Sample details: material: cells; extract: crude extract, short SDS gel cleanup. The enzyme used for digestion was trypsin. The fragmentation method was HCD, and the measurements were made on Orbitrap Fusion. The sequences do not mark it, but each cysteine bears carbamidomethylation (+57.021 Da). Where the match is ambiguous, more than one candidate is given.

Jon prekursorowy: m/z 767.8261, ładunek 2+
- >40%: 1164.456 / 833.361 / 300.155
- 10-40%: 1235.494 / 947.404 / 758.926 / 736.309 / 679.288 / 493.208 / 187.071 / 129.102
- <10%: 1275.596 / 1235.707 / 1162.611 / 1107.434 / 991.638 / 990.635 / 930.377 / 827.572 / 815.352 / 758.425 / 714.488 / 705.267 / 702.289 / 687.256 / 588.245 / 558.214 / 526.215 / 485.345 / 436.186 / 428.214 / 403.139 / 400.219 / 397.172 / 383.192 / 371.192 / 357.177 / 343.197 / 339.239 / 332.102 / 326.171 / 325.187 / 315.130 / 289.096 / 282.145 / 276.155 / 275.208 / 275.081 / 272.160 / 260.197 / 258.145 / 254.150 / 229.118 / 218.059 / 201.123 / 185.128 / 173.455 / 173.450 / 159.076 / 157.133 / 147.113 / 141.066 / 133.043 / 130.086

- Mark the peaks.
  * 147.113 = y1 +K
* 276.155 = y2 +E
* 436.186 = y3 +C
* 493.208 = y4 +G
* 679.288 = y5 +W
* 736.309 = y6 +G
* 833.361 = y7 +P
* 947.404 = y8 +N
* 1107.434 = y9 +C
* 1164.456 = y10 +G
* 1235.494 = y11 +A
* 187.071 = b2 +AD
* 300.155 = b3 +L
* 371.192 = b4 +A
* 428.214 = b5 +G
* 588.245 = b6 +C
* 702.289 = b7 +N
* 129.102 = y1-H2O
* 130.086 = y1-NH3
* 258.145 = y2-H2O
* 815.352 = y7-H2O
* 930.377 = y8-NH3
* 282.145 = b3-H2O
* 159.076 = a2
* 272.160 = a3
* 343.197 = a4
* 400.219 = a5
* 157.133 = internal LA-CO
* 185.128 = internal LA
* 201.123 = internal DL-CO
* 218.059 = internal GC
* 229.118 = internal DL
* 275.081 = internal CN
* 289.096 = internal AGC
* 332.102 = internal GCN
* 357.177 = internal DLAG
* 403.139 = internal AGCN
* 558.214 = internal PGWGC
* 687.256 = internal PGWGCE
* 133.043 = immonium C(cam)

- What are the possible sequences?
  ADLAGCNPGWGCEK
Reliability: 0.99

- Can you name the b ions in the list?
  b2, b3, b4, b5, b6 and b7.